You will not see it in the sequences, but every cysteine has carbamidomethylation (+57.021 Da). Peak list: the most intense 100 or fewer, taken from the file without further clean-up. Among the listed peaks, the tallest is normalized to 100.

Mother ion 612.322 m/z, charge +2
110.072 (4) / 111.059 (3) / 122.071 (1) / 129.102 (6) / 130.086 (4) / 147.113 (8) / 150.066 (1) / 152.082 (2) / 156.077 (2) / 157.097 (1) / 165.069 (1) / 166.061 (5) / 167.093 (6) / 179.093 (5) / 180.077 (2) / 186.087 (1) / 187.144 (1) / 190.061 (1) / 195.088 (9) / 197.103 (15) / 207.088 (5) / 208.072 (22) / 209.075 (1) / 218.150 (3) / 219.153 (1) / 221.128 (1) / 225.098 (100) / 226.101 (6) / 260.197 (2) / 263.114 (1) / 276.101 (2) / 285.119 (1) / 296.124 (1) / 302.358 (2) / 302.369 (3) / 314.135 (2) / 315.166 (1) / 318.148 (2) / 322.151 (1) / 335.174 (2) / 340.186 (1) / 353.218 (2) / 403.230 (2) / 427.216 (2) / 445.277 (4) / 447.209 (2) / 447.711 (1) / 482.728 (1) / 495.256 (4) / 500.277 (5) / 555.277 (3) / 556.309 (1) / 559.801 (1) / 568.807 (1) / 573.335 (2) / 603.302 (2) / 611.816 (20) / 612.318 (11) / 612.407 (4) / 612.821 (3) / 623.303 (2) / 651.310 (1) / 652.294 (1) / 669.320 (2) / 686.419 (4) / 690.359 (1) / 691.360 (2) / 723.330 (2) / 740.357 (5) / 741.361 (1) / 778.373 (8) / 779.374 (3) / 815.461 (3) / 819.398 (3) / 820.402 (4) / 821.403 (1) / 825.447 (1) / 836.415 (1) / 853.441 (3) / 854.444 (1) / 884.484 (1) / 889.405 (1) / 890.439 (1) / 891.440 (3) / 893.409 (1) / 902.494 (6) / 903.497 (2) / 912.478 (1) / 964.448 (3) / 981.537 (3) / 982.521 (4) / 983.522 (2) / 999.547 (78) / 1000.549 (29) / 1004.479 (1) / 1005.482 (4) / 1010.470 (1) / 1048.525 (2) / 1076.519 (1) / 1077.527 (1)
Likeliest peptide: SHPSELQNALK
Match probability: 99%
Mods: none
Chemical formula: C52H86N16O18
Explained intensity: 66%
Backbone bonds with an ion: 10 of 10
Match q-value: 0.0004
Order not shown by the fragments: none
Fragment annotation:
* 225.098 = b2
* 999.547 = y9
* 1000.549 = y9 isotope
* 197.103 = a2
* 612.318 = precursor++
* 147.113 = y1
* 902.494 = y8
* 129.102 = y1-H2O
* 226.101 = b2 isotope
* 500.277 = y9++
* 207.088 = b2-H2O
* 686.419 = y6
* 130.086 = y1-NH3
* 110.072 = Imm-H
* 445.277 = y4
* 982.521 = y9-NH3
* 612.821 = precursor++ isotope
* 981.537 = y9-H2O
* 555.277 = internal PSELQ
* 815.461 = y7
* 964.448 = b9
* 573.335 = y5
* 260.197 = y2
* 903.497 = y8 isotope
* 427.216 = internal PSEL
* 314.135 = internal PSE
* 669.320 = internal PSELQN
* 983.522 = y9-NH3 isotope
* 447.209 = b8++
* 322.151 = b3
* 482.728 = b9++
* 559.801 = y10-H2O++
* 296.124 = internal PSE-H2O
* 186.087 = internal NA
* 651.310 = b6
* 568.807 = y10++
* 556.309 = y5-NH3
* 447.711 = b8++ isotope
* 893.409 = b8
* 884.484 = y8-H2O

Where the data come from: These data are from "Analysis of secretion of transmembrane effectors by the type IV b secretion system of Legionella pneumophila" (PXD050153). Sample: Legionella pneumophila. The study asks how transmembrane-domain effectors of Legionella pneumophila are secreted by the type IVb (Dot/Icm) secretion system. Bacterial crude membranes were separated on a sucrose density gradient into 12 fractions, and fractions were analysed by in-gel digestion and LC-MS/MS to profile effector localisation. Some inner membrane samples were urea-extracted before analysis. Enzyme: trypsin. Fragmentation by HCD; spectra measured on Q Exactive.